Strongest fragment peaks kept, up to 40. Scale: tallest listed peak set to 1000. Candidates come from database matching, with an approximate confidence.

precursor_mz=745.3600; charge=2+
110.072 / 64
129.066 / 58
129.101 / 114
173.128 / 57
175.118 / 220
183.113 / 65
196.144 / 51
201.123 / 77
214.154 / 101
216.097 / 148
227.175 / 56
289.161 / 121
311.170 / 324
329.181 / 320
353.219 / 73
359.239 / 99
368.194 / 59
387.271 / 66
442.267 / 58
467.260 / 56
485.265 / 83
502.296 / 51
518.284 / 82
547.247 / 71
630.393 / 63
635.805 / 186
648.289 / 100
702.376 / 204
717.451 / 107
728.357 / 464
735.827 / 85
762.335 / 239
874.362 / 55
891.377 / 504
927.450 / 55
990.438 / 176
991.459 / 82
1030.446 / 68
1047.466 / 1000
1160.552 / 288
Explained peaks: 173.128 is a2, 175.118 is y1, 183.113 is b2-H2O, 201.123 is b2, 216.097 is int(SQ), 289.161 is y2, 311.170 is b3-H2O, 329.181 is b3, 442.267 is b4, 547.247 is y4, 635.805 is y11-H2O²⁺, 648.289 is y5, 762.335 is y6, 891.377 is y7, 990.438 is y8, 1030.446 is y9-NH3, 1047.466 is y9, 1160.552 is y10
Peptide: LSQIGVENTEENR with an M+1 precursor [0.90]
Mods: none; Molecular formula: C60H101N19O25; Calculated mass: 1487.7216 Da; Intensity explained: 65%; Bonds covered: 10 of 12; Source protein: Fructose-bisphosphate aldolase C (ALDOC, P09972); Species: Homo sapiens

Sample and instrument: The origin of the sample is Homo sapiens. Note that fragmentation was by HCD.